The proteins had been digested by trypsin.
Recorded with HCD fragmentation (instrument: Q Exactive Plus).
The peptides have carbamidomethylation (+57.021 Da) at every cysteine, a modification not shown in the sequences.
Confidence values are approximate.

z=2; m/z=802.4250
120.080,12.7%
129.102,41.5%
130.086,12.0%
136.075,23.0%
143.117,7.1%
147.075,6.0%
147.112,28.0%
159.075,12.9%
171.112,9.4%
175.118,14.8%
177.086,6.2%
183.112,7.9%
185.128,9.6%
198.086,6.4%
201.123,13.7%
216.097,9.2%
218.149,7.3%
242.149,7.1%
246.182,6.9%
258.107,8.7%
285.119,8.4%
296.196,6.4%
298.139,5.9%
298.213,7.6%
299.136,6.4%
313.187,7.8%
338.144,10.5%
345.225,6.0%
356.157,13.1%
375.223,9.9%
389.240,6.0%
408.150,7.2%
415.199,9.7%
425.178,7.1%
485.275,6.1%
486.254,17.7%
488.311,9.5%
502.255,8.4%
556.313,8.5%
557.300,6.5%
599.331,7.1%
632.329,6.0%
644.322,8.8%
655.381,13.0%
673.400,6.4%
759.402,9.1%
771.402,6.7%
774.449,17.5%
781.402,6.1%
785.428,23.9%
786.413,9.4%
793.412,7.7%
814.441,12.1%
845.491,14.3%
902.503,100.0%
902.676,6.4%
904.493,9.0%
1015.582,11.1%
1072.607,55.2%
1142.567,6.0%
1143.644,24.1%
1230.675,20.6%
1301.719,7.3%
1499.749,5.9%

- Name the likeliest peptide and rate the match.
  GTGSASAGIGATSGAIVAR (almost certain, 99%)

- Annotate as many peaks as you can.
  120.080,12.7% none
129.102,41.5% none
130.086,12.0% none
136.075,23.0% none
143.117,7.1% internal-GI-CO
147.075,6.0% none
147.112,28.0% none
159.075,12.9% b2
171.112,9.4% internal-GI
175.118,14.8% y1
177.086,6.2% none
183.112,7.9% none
185.128,9.6% internal-AI
198.086,6.4% b3-H2O
201.123,13.7% none
216.097,9.2% b3
218.149,7.3% none
242.149,7.1% internal-AGI
246.182,6.9% none
258.107,8.7% none
285.119,8.4% b4-H2O
296.196,6.4% none
298.139,5.9% none
298.213,7.6% none
299.136,6.4% none
313.187,7.8% none
338.144,10.5% none
345.225,6.0% y3
356.157,13.1% b5-H2O
375.223,9.9% none
389.240,6.0% none
408.150,7.2% none
415.199,9.7% none
425.178,7.1% none
485.275,6.1% none
486.254,17.7% none
488.311,9.5% none
502.255,8.4% none
556.313,8.5% none
557.300,6.5% none
599.331,7.1% none
632.329,6.0% none
644.322,8.8% none
655.381,13.0% y7-H2O
673.400,6.4% y7
759.402,9.1% none
771.402,6.7% none
774.449,17.5% y8
781.402,6.1% none
785.428,23.9% none
786.413,9.4% none
793.412,7.7% precursor-H2O++
814.441,12.1% none
845.491,14.3% y9
902.503,100.0% y10
902.676,6.4% none
904.493,9.0% none
1015.582,11.1% y11
1072.607,55.2% y12
1142.567,6.0% none
1143.644,24.1% y13
1230.675,20.6% y14
1301.719,7.3% y15
1499.749,5.9% none

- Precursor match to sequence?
  Theoretical m/z = 802.4236, thus error = +1.8 ppm.